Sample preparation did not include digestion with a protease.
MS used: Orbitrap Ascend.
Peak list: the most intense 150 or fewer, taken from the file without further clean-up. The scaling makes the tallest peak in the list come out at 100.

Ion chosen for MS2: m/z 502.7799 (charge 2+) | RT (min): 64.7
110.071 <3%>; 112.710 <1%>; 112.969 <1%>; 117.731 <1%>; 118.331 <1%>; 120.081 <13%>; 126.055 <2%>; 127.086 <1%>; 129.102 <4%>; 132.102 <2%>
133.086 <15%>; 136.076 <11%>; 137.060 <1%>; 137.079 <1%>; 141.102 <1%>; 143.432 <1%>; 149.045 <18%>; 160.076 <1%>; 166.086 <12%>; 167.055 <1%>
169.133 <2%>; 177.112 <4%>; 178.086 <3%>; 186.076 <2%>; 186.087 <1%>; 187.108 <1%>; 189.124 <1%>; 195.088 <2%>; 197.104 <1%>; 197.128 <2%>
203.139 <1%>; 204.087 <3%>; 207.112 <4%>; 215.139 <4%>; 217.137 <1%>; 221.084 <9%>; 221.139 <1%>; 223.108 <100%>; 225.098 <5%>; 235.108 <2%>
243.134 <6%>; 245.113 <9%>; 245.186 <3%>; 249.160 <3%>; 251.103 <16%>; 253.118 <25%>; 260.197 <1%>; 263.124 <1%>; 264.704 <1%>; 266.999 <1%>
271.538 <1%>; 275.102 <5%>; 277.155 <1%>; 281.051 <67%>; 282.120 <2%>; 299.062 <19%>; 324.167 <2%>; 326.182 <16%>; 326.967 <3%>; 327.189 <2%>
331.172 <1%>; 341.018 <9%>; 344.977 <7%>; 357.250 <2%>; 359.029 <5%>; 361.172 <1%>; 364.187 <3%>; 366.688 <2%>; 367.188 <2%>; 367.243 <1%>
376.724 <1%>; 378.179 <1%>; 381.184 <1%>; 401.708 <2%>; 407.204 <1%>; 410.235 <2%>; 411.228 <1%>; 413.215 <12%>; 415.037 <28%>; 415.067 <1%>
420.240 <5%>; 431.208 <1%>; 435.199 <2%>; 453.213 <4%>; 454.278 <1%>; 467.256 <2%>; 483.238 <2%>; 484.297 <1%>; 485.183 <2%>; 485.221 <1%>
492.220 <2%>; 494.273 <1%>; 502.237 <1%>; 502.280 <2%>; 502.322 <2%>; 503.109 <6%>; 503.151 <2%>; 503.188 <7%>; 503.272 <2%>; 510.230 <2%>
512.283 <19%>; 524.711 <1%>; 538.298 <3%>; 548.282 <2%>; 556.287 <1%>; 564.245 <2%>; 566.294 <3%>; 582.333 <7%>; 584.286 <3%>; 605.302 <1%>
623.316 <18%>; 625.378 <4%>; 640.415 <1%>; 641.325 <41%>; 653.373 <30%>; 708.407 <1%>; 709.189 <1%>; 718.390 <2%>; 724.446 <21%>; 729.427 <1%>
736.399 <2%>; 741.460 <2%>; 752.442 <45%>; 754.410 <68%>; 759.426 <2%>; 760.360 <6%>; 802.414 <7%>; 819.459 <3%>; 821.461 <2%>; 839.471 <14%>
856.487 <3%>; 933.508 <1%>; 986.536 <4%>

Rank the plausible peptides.
RPLSQAVSF (prob. 99%)

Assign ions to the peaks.
166.086 y1; 253.118 y2; 367.243 b3; 454.278 b4; 582.333 b5; 653.373 b6; 752.442 b7; 376.724 b7^2; 839.471 b8; 420.240 b8^2; 235.108 y2-H2O; 821.461 b8-H2O; 625.378 a6; 724.446 a7; 120.081 immonium F